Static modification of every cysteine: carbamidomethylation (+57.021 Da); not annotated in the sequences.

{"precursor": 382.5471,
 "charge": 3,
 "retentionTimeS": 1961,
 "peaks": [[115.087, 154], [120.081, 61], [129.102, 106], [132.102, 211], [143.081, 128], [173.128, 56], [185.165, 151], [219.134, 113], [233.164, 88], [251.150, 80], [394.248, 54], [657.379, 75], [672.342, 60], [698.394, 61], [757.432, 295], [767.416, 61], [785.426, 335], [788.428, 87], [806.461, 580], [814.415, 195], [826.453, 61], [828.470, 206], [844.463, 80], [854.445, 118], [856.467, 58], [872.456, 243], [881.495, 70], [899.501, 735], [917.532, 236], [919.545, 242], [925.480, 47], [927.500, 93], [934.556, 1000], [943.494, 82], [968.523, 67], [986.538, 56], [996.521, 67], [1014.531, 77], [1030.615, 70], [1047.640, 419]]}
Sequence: AASKERNGLSL, confident
Precursor mass error: -0.5 ppm
Matched intensity: 27%
Backbone bonds with an ion: 5 of 10
Protein match: Histone H1.5 (H1-5, P16401)
Species: Homo sapiens
Residues whose order the peaks leave open: S3-K4, E5-G8
Peak identities:
* 132.102 = y1
* 219.134 = y2
* 788.428 = y7
* 143.081 = b2
* 814.415 = b8
* 927.500 = b9
* 1014.531 = b10
* 899.501 = y8-NH3
* 996.521 = b10-H2O
* 115.087 = a2
* 986.538 = a10

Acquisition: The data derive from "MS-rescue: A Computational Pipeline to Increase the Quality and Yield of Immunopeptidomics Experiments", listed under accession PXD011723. Species sampled: Homo sapiens. Sample conditions: strain: Jurkat; material: cells; health: T-cell acute lymphoblastic leukemia; treatment: lysis with sodium deoxycholate; dose: 0.25% (w/v); extract: HLA class I immunoprecipitation (W6/32); fraction: pooled even fractions. No protease step here; the peptides were measured undigested. MS/MS acquired on Orbitrap Fusion Lumos.